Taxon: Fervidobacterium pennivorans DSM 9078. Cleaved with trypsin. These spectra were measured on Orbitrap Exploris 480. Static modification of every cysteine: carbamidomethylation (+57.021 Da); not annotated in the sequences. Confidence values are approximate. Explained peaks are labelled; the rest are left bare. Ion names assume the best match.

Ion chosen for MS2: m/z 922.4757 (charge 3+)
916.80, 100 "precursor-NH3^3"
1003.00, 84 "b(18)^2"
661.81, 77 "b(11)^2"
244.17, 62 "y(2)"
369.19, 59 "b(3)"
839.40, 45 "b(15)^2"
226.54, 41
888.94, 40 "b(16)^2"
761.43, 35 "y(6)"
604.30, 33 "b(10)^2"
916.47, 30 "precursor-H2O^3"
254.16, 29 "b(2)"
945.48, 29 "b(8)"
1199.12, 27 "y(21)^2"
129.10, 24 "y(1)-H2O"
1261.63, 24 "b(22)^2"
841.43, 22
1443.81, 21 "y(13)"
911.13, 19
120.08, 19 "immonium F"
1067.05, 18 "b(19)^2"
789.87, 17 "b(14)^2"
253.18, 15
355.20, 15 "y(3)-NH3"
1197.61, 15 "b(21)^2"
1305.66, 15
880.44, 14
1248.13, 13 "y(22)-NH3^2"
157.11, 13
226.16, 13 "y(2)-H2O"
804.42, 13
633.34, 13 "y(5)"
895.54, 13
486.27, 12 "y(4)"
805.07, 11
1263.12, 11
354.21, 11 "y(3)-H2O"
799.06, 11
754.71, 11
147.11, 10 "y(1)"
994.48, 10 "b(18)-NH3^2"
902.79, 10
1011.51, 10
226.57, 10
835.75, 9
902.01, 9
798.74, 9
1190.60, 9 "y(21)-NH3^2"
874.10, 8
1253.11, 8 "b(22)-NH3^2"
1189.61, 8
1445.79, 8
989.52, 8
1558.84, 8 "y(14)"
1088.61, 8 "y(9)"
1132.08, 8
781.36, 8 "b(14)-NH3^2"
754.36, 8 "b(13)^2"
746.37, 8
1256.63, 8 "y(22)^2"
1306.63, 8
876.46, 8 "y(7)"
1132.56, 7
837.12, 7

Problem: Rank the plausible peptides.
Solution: RPDGSYIRFDDNAAVVLDKFNQPK (99%)

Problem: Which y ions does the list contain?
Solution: y1, y2, y4, y5, y6, y7, y9, y13, y14, y21 and y22.

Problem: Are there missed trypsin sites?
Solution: 2, located after R8 and K19.